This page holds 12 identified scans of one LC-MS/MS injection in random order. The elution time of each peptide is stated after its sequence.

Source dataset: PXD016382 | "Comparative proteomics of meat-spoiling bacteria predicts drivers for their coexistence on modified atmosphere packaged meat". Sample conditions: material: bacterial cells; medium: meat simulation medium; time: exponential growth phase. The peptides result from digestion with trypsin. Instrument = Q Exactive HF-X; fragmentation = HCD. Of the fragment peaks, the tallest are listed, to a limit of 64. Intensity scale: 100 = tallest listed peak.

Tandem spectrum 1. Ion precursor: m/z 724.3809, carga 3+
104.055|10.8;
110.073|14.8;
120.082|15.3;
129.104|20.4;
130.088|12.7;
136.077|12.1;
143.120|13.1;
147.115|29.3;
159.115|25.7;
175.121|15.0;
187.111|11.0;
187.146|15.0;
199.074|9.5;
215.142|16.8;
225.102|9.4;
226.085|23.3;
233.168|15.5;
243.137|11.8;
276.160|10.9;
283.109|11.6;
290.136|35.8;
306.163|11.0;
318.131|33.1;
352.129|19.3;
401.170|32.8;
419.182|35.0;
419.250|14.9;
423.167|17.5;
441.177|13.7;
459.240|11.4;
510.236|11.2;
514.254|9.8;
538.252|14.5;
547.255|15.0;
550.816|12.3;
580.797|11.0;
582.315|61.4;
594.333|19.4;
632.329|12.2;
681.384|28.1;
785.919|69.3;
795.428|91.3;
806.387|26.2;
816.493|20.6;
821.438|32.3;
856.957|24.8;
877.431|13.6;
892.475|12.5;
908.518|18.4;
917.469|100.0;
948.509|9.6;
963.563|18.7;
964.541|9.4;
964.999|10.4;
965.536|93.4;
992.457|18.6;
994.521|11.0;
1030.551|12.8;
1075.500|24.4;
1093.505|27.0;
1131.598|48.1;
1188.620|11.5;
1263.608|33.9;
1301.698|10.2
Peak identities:
* 175.12 = y1 +R
* 306.16 = y2 +M
* 419.25 = y3 +L
* 582.32 = y4 +Y
* 681.38 = y5 +V
* 795.43 = y6 +N
* 908.52 = y7 +I
* 965.54 = y8 +G
* 187.11 = b2 +SV
* 510.24 = b5 +GEH
* 806.39 = b8 +PQA
* 877.43 = b9 +A
* 992.46 = b10 +D
* 1093.51 = b11 +T
* 547.26 = b11(2+)
* 1263.61 = b13 +LG
* 948.51 = y8-NH3
* 1075.50 = b11-H2O
* 538.25 = b11-H2O(2+)
* 159.12 = a2
* 187.15 = internal-TL-CO
* 215.14 = internal-TL
* 104.06 = immonium M
* 110.07 = immonium H
* 136.08 = immonium Y
Peptide call: SVGEHPQAADTLGINVYLMR
ID confidence: 99%
RT (min): 53.4

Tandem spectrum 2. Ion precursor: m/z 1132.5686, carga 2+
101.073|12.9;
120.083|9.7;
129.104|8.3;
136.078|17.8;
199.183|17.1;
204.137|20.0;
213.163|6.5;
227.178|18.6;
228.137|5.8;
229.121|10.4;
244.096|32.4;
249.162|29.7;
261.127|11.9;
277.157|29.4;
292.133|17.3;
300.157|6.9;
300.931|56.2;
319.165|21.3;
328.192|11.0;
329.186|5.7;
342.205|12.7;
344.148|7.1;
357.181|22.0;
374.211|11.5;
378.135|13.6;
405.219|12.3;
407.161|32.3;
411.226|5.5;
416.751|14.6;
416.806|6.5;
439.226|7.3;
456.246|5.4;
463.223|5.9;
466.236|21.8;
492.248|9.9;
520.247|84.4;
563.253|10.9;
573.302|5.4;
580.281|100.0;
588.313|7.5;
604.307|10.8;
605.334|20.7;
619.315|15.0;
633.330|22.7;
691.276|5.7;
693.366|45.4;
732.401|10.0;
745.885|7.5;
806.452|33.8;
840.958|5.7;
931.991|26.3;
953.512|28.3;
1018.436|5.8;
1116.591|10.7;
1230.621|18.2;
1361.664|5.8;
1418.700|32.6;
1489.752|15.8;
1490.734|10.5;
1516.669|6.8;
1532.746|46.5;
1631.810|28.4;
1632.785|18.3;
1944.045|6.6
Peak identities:
* 204.14 = y2 +GK
* 319.17 = y3 +D
* 466.24 = y4 +F
* 580.28 = y5 +N
* 693.37 = y6 +I
* 806.45 = y7 +L
* 953.51 = y8 +F
* 1116.59 = y9 +Y
* 1230.62 = y10 +N
* 1361.66 = y11 +M
* 1418.70 = y12 +G
* 1532.75 = y13 +N
* 1631.81 = y14 +V
* 277.16 = b2 +IY
* 405.22 = b3 +Q
* 520.25 = b4 +D
* 633.33 = b5 +I
* 732.40 = b6 +V
* 129.10 = y1-H2O
* 563.25 = y5-NH3
* 249.16 = a2
* 605.33 = a5
* 199.18 = internal-LI-CO
* 213.16 = internal-IV
* 227.18 = internal-LI
* 228.14 = internal-IN
* 229.12 = internal-DI
* 244.10 = internal-QD
* 292.13 = internal-YQ
* 328.19 = internal-DIV
* 357.18 = internal-QDI
* 407.16 = internal-YQD
* 101.07 = immonium Q
* 120.08 = immonium F
* 136.08 = immonium Y
Peptide call: IYQDIVNGMNYFLINFDGK
ID confidence: 99%
RT (min): 67.0

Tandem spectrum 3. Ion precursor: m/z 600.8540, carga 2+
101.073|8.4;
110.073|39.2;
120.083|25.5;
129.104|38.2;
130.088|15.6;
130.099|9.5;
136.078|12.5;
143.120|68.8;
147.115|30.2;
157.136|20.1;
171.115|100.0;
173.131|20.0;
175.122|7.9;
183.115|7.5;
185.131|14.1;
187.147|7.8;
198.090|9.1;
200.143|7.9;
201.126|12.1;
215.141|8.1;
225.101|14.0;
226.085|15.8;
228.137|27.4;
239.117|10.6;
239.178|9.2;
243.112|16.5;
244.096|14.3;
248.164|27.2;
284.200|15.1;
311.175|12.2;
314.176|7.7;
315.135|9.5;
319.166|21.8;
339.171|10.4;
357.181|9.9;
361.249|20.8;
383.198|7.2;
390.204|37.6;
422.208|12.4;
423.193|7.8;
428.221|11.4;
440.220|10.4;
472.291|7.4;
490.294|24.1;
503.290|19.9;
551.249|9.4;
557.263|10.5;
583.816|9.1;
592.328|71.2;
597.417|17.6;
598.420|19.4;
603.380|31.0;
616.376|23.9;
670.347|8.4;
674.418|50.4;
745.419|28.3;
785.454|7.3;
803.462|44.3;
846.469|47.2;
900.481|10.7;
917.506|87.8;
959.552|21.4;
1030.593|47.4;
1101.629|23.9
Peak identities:
* 147.12 = y1 +K
* 248.16 = y2 +T
* 361.25 = y3 +I
* 490.29 = y4 +E
* 603.38 = y5 +L
* 674.42 = y6 +A
* 803.46 = y7 +E
* 917.51 = y8 +N
* 1030.59 = y9 +L
* 1101.63 = y10 +A
* 171.12 = b2 +VA
* 284.20 = b3 +L
* 129.10 = y1-H2O
* 130.09 = y1-NH3
* 785.45 = y7-H2O
* 900.48 = y8-NH3
* 143.12 = a2
* 157.14 = internal-AL-CO
* 185.13 = internal-AL
* 187.15 = internal-IT-CO
* 200.14 = internal-LN-CO
* 215.14 = internal-IT
* 226.09 = internal-NE-H2O
* 228.14 = internal-LN
* 244.10 = internal-NE
* 314.18 = internal-EAL
* 315.14 = internal-NEA
* 339.17 = internal-LNE-H2O
* 357.18 = internal-LNE
* 428.22 = internal-ALNE
Peptide call: VALNEALEITK
ID confidence: 99%
Further peaks fit a co-eluting peptide: QNLTELIAGDK, 2+, precursor 601.33. Ions: b2 243.11, y3 319.17, y4 390.20, y5 503.29, y6 616.38, y7 745.42, y8 846.47, y9 959.55
RT (min): 48.9

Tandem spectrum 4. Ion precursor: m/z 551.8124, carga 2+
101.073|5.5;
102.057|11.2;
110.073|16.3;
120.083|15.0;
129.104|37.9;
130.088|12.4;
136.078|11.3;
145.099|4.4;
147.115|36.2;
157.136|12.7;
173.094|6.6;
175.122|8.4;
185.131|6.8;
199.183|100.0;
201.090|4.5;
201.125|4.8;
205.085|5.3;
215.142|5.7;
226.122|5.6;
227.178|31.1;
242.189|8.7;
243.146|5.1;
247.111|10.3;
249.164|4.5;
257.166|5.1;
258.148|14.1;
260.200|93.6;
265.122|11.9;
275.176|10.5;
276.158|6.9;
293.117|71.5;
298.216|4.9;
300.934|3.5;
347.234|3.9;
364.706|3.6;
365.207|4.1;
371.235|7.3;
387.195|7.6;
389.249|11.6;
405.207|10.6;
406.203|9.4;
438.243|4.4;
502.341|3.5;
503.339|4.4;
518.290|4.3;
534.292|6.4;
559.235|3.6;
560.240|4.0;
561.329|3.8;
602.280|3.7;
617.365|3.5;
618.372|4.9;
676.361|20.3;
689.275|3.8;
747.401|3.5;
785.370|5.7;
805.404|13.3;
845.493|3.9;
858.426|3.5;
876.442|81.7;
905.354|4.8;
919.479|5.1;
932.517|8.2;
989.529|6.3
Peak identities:
* 147.12 = y1 +K
* 276.16 = y2 +E
* 405.21 = y3 +E
* 518.29 = y4 +I
* 676.36 = y6 +GT
* 805.40 = y7 +E
* 876.44 = y8 +A
* 989.53 = y9 +I
* 227.18 = b2 +LI
* 298.22 = b3 +A
* 129.10 = y1-H2O
* 130.09 = y1-NH3
* 258.15 = y2-H2O
* 387.20 = y3-H2O
* 858.43 = y8-H2O
* 199.18 = a2
* 102.06 = immonium E
Peptide call: LIAEGTIEEK
ID confidence: 99%
RT (min): 36.3

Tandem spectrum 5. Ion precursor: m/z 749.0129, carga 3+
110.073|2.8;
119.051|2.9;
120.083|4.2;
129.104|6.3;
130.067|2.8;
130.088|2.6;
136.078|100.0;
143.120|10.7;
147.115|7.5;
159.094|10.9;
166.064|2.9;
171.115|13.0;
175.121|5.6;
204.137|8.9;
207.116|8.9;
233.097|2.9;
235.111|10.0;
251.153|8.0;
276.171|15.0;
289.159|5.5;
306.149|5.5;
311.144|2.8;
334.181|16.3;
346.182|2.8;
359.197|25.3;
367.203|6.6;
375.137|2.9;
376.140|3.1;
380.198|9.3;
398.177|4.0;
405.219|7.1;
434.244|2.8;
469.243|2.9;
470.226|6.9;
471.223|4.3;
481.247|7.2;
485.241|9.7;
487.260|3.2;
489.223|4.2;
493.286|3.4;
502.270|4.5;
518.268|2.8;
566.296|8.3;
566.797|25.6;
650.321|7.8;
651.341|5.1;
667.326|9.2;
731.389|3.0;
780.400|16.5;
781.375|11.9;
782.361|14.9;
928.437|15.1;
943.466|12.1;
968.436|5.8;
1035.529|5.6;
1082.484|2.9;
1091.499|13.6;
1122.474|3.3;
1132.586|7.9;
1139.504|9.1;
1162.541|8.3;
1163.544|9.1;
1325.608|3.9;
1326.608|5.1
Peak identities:
* 147.12 = y1 +K
* 204.14 = y2 +G
* 367.20 = y3 +Y
* 481.25 = y4 +N
* 667.33 = y5 +W
* 782.36 = y6 +D
* 968.44 = y7 +W
* 1082.48 = y8 +N
* 1139.50 = y9 +G
* 251.15 = b2 +IH
* 380.20 = b3 +E
* 493.29 = b4 +I
* 780.40 = b7 +SAE
* 943.47 = b8 +Y
* 1163.54 = b10 +YG
* 129.10 = y1-H2O
* 130.09 = y1-NH3
* 1122.47 = y9-NH3
* 110.07 = immonium H
* 136.08 = immonium Y
* 159.09 = immonium W
Peptide call: IHEISAEYYGNWDWNYGK
ID confidence: 99%
RT (min): 50.8

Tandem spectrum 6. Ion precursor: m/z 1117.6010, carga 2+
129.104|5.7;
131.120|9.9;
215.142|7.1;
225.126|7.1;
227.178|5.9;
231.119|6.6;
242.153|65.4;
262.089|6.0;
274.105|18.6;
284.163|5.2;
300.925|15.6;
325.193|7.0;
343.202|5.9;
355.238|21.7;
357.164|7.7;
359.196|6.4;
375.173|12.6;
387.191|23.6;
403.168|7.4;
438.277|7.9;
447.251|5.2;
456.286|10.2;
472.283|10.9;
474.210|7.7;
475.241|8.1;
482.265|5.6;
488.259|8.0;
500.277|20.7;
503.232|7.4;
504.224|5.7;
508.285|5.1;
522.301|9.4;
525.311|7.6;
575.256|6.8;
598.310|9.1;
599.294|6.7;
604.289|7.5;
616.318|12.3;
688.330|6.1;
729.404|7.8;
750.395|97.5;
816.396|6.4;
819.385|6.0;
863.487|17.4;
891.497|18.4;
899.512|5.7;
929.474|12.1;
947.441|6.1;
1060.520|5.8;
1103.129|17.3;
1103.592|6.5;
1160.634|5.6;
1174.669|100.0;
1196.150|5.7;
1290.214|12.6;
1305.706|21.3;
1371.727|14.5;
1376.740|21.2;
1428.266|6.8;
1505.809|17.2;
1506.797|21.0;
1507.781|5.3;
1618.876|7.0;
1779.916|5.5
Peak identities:
* 522.30 = y4
* 750.40 = y6 +PM
* 863.49 = y7 +L
* 1174.67 = y10 +PTL
* 1305.71 = y11 +M
* 1376.74 = y12 +A
* 1505.81 = y13 +E
* 1618.88 = y14 +I
* 242.15 = b2 +IQ
* 355.24 = b3 +L
* 456.29 = b4 +T
* 616.32 = b5 +C(+57.02)
* 729.40 = b6 +I
* 929.47 = b8 +EA
* 1060.52 = b9 +M
* 1371.73 = b12 +PTL
* 129.10 = y1-H2O
* 225.13 = b2-NH3
* 438.28 = b4-H2O
* 598.31 = b5-H2O
* 599.29 = b5-NH3
* 215.14 = internal-LT
* 227.18 = internal-LL
* 262.09 = internal-TC(+57.02)
* 325.19 = internal-QLT-H2O
* 343.20 = internal-QLT
* 357.16 = internal-LTC(+57.02)-H2O
* 375.17 = internal-LTC(+57.02)
* 403.17 = internal-C(+57.02)IE
* 474.21 = internal-C(+57.02)IEA
* 475.24 = internal-PMFV
* 488.26 = internal-LTC(+57.02)I
* 503.23 = internal-QLTC(+57.02)
* 604.29 = internal-PMFVE
Peptide call: IQLTC(+57.02)IEAMPTLLPMFVEK
ID confidence: 99%
RT (min): 69.0

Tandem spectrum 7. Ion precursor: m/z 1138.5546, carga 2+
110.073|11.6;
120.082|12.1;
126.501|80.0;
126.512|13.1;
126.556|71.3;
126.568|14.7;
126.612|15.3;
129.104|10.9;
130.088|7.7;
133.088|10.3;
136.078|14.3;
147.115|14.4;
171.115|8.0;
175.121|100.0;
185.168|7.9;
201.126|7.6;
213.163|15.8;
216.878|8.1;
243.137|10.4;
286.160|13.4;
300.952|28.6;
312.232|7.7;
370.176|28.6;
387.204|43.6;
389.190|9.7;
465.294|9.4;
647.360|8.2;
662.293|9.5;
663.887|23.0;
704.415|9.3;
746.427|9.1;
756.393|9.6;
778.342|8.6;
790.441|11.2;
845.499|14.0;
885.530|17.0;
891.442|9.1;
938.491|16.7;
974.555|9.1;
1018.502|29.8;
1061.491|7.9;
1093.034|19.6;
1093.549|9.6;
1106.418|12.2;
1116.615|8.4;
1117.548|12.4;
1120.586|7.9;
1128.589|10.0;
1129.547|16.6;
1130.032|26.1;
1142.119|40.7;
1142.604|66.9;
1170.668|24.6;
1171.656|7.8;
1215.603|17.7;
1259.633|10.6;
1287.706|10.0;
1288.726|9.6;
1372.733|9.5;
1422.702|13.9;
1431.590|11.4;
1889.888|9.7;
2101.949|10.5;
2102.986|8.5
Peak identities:
* 175.12 = y1 +R
* 387.20 = y3 +PD
* 647.36 = y5 +FI
* 746.43 = y6 +V
* 845.50 = y7 +V
* 1170.67 = y10 +PVE
* 663.89 = y11(2+) +R
* 938.49 = y15(2+)
* 1018.50 = y16(2+) +C(+57.02)
* 1106.42 = b8
* 1431.59 = b11 +PVE
* 1889.89 = b15
* 2101.95 = b17 +PD
* 370.18 = y3-NH3
* 1129.55 = prec-H2O(2+)
* 1130.03 = prec-NH3(2+)
* 120.08 = immonium F
* 136.08 = immonium Y
Peptide call: (-17.03)-QEC(+57.02)PYC(+57.02)ERPVEVVFIPDR
ID confidence: 90%
RT (min): 54.7

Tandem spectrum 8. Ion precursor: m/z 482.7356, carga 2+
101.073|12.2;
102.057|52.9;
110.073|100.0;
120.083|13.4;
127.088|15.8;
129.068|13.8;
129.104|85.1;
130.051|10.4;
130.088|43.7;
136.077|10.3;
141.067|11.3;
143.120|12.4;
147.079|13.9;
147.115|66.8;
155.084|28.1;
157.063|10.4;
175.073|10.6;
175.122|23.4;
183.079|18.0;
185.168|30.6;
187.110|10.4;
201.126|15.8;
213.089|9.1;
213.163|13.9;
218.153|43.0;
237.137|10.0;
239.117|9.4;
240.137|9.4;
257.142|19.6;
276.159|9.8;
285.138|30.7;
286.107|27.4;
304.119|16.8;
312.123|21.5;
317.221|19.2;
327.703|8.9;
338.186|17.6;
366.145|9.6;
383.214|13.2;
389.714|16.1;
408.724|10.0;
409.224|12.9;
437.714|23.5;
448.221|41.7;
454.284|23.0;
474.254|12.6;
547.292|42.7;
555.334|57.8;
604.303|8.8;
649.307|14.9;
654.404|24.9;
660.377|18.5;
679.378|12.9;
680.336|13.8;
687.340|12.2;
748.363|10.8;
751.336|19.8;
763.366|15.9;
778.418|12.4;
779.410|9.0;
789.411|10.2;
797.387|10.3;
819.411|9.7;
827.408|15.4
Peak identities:
* 147.12 = y1 +K
* 276.16 = y2 +E
* 680.34 = y5 +FEQ
* 827.41 = y6 +F
* 285.14 = b2 +HF
* 129.10 = y1-H2O
* 130.09 = y1-NH3
* 257.14 = a2
* 101.07 = immonium Q
* 102.06 = immonium E
* 110.07 = immonium H
* 120.08 = immonium F
Peptide call: HFFEQEK
ID confidence: 95%
RT (min): 29.0

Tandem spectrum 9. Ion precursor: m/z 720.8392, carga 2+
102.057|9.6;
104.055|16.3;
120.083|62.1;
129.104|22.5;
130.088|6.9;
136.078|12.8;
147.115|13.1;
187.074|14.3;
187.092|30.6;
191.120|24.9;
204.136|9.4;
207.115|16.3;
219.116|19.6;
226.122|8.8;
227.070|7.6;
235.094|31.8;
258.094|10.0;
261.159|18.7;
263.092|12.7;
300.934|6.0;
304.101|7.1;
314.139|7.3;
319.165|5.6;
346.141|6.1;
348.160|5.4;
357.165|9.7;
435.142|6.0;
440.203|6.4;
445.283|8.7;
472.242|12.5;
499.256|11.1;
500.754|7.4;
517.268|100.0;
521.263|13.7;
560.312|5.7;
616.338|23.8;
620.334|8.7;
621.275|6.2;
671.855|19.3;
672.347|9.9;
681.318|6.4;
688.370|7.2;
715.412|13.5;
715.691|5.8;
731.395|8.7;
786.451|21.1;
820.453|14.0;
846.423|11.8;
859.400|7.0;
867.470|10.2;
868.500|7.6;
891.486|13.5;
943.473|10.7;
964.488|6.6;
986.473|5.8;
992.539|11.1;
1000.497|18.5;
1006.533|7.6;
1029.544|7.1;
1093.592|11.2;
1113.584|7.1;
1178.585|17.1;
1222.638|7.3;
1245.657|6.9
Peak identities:
* 147.12 = y1 +K
* 204.14 = y2 +G
* 319.17 = y3 +D
* 517.27 = y5 +PT
* 616.34 = y6 +V
* 715.41 = y7 +V
* 786.45 = y8 +A
* 1006.53 = y10 +GY
* 1178.59 = y12 +GD
* 263.09 = b2 +MM
* 435.14 = b4 +GD
* 129.10 = y1-H2O
* 130.09 = y1-NH3
* 499.26 = y5-H2O
* 235.09 = a2
* 304.10 = internal-MGD
* 314.14 = internal-PTD
* 104.06 = immonium M
* 136.08 = immonium Y
Peptide call: MMGDGYAVVPTDGK
ID confidence: 99%
Further peaks fit a co-eluting peptide: AFETTASLVGSTEK, 2+, precursor 720.87. Ions: b2 219.12, b3 348.16, y5 521.26, y6 620.33, y8 820.45, y9 891.49, y10 992.54, y11 1093.59, y12 1222.64
RT (min): 42.5

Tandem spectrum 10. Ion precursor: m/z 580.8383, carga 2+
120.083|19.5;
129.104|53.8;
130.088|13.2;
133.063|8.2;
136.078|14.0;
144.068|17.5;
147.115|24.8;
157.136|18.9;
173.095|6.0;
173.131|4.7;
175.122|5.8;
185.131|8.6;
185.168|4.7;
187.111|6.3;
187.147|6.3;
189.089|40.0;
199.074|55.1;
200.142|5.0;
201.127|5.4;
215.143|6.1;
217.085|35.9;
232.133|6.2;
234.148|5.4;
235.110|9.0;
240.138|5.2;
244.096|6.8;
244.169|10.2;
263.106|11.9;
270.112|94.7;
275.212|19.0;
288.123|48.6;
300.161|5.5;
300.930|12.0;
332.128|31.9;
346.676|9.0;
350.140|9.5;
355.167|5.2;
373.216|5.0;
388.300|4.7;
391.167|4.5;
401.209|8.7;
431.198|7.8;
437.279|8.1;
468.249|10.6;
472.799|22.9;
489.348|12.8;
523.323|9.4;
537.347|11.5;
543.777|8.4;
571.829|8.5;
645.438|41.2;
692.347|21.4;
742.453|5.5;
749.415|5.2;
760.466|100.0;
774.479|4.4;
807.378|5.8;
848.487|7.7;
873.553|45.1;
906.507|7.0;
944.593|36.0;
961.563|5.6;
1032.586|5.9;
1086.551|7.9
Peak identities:
* 147.12 = y1 +K
* 275.21 = y2 +K
* 388.30 = y3 +I
* 489.35 = y4 +T
* 645.44 = y6 +GV
* 760.47 = y7 +D
* 873.55 = y8 +I
* 437.28 = y8(2+)
* 944.59 = y9 +A
* 472.80 = y9(2+)
* 523.32 = y10(2+) +T
* 217.09 = b2 +DT
* 288.12 = b3 +A
* 401.21 = b4 +I
* 129.10 = y1-H2O
* 130.09 = y1-NH3
* 742.45 = y7-H2O
* 199.07 = b2-H2O
* 270.11 = b3-H2O
* 189.09 = a2
* 373.22 = a4
* 571.83 = prec-H2O(2+)
* 157.14 = internal-AI-CO
* 173.10 = internal-TA
* 173.13 = internal-VT-CO
* 185.13 = internal-AI
* 187.15 = internal-TI-CO
* 201.13 = internal-VT
* 215.14 = internal-TI
* 300.16 = internal-AID
Peptide call: DTAIDGVTIKK
ID confidence: 99%
RT (min): 36.9

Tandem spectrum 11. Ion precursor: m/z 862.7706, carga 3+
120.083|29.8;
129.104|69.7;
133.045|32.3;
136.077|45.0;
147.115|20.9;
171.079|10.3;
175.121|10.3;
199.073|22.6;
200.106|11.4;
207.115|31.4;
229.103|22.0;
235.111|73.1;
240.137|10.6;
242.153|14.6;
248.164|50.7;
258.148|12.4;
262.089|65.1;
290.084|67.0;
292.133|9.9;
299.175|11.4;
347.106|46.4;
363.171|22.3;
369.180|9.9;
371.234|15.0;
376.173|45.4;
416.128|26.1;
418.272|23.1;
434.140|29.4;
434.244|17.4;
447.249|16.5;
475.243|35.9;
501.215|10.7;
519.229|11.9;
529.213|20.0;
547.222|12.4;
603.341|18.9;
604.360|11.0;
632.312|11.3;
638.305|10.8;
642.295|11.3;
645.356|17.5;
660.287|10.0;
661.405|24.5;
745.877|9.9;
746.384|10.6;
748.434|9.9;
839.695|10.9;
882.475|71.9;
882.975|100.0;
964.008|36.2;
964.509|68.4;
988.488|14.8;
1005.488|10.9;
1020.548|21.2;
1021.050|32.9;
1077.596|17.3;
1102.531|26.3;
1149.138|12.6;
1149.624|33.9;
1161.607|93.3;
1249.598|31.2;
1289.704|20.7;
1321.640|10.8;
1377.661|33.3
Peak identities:
* 147.12 = y1 +K
* 248.16 = y2 +T
* 418.27 = y4 +GI
* 748.43 = y8
* 1161.61 = y12
* 1289.70 = y13 +K
* 645.36 = y13(2+)
* 882.48 = y17(2+)
* 964.01 = y18(2+) +Y
* 1020.55 = y19(2+) +L
* 290.08 = b2 +C(+57.02)E
* 347.11 = b3 +G
* 434.14 = b4 +S
* 547.22 = b5 +L
* 129.10 = y1-H2O
* 416.13 = b4-H2O
* 529.21 = b5-H2O
* 642.30 = b6-H2O
* 133.05 = a1
* 262.09 = a2
* 519.23 = a5
* 229.10 = internal-PM
* 240.14 = internal-GSL-H2O
* 258.15 = internal-GSL
* 371.23 = internal-GSLL
* 376.17 = internal-PMF
* 475.24 = internal-PMFV
* 603.34 = internal-PMFVK
* 120.08 = immonium F
* 136.08 = immonium Y
* 882.98 = y17(2+)+i
* 964.51 = y18(2+)+i
* 1021.05 = y19(2+)+i
Peptide call: C(+57.02)EGSLLYPMFVKPANMGSSVGITK
ID confidence: 90%
RT (min): 56.3

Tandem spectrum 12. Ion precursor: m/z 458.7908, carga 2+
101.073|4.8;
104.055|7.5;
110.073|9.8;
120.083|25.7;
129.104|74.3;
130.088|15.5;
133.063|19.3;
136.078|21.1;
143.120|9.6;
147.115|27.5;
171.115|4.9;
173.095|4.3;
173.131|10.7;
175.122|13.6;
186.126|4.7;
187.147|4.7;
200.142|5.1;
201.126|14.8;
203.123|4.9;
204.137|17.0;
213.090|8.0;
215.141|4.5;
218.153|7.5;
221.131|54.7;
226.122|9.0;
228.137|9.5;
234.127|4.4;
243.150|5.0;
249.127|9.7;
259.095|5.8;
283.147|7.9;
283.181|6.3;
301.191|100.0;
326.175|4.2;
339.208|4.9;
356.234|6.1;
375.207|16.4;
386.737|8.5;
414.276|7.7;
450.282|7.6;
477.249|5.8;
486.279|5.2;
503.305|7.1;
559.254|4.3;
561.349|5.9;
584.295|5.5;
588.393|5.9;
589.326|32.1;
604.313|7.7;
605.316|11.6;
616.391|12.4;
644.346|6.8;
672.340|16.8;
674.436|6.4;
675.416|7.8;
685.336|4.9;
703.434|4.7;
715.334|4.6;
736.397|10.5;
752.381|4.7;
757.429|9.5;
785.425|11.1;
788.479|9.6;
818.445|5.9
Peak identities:
* 147.12 = y1 +K
* 204.14 = y2 +G
* 301.19 = y3 +P
* 414.28 = y4 +I
* 561.35 = y5 +F
* 674.44 = y6 +I
* 788.48 = y7 +N
* 243.15 = b2 +KN
* 356.23 = b3 +I
* 503.31 = b4 +F
* 616.39 = b5 +I
* 129.10 = y1-H2O
* 130.09 = y1-NH3
* 186.13 = y2-H2O
* 283.18 = y3-H2O
* 226.12 = b2-NH3
* 339.21 = b3-NH3
* 486.28 = b4-NH3
* 588.39 = a5
* 450.28 = prec-NH3(2+)
* 375.21 = internal-NIF
* 120.08 = immonium F
Peptide call: KNIFIPGK
ID confidence: 99%
RT (min): 35.9